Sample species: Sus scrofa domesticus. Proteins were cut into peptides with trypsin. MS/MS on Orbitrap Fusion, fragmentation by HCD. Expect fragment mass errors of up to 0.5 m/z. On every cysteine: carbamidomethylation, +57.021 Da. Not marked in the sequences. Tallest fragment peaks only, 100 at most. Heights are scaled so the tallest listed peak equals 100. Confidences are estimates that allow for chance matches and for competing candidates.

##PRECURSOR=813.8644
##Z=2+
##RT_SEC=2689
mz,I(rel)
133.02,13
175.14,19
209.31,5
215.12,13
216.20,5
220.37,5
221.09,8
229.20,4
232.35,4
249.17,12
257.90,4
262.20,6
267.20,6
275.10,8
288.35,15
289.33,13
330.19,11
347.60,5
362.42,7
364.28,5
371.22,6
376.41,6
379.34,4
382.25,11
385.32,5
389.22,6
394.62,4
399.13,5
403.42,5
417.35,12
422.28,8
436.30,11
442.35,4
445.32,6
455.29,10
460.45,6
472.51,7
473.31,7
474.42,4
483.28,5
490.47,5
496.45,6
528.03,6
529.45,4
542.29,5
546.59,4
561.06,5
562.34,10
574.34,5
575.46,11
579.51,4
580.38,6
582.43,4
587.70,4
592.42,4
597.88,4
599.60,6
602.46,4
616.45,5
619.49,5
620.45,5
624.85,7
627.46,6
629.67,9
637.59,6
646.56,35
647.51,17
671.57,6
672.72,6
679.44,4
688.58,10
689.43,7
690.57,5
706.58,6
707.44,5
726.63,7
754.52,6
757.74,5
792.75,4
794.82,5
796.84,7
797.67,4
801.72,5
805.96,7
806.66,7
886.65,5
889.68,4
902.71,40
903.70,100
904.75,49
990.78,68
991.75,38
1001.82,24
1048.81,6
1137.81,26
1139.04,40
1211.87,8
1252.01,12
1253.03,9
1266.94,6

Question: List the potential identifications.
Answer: {"GGTCNFSPCPLFNR": "99%"}

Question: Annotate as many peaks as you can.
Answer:
y1+ 175.14
y3+ 436.30
y5+ 646.56
y6+ 806.66
y7+ 903.70
y8+ 990.78
y9+ 1137.81
y10+ 1252.01
b4+ 376.41
b5+ 490.47
b6+ 637.59
y5-NH3+ 629.67
y7-NH3+ 886.65
b5-H2O+ 472.51
b6-H2O+ 619.49
b6-NH3+ 620.45
y5+ 13C 647.51
y7+ 13C 904.75
y8+ 13C 991.75
y10+ 13C 1253.03

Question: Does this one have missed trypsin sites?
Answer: Zero.